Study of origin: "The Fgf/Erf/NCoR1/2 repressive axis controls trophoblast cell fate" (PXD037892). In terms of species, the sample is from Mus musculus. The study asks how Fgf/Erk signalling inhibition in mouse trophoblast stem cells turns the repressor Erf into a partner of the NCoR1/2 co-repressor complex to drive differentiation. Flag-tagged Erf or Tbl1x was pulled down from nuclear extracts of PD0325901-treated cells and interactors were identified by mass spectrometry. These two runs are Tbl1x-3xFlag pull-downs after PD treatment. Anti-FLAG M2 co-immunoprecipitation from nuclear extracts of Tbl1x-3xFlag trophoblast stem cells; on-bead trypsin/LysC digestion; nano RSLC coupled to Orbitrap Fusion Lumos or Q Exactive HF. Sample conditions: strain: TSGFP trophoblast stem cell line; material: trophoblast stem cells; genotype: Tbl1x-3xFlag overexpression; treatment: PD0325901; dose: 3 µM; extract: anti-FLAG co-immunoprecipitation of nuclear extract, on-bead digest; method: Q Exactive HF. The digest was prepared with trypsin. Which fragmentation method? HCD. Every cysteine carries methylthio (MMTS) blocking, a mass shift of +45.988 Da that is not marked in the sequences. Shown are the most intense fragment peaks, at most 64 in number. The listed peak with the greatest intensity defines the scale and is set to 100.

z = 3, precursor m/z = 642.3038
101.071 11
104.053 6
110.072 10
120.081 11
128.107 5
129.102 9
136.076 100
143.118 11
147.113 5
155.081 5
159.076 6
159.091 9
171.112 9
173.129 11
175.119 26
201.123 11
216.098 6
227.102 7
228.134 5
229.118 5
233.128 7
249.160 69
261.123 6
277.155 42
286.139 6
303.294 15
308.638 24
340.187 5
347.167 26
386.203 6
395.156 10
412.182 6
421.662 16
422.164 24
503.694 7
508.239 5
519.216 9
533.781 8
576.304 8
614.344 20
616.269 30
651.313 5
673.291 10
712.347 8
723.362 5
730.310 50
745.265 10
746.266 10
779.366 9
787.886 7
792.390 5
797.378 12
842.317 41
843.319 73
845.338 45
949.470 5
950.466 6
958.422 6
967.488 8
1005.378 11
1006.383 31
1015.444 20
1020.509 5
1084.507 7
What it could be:
1. QGPELGSQLGLDGGPGDGDR 99%
Modified residues: none
Elemental formula: C78H125N25O32
Theoretical neutral mass: 1923.8922 Da
Precursor mass error: -1.4 ppm
Source protein: Enhancer of mRNA-decapping protein 4 (Edc4, Q3UJB9)
Taxon: Mus musculus
Order not shown by the fragments: Q1-E4, L5-Q8, G16-D17, G18-D19
Peak identities:
m/z 730.310: y8
m/z 845.338: y9
m/z 616.269: y6
m/z 175.119: y1
m/z 347.167: y3
m/z 308.638: y6++
m/z 1015.444: y11
m/z 797.378: b8
m/z 101.071: a1
m/z 673.291: y7
m/z 395.156: b4-NH3
m/z 519.216: y5
m/z 779.366: b8-H2O
m/z 967.488: b10
m/z 958.422: y10
m/z 950.466: b10-NH3
m/z 412.182: b4
m/z 386.203: int LGSQ
m/z 286.139: int GLD
m/z 508.239: b5-NH3
m/z 949.470: b10-H2O
m/z 651.313: b7-H2O
m/z 340.187: int PEL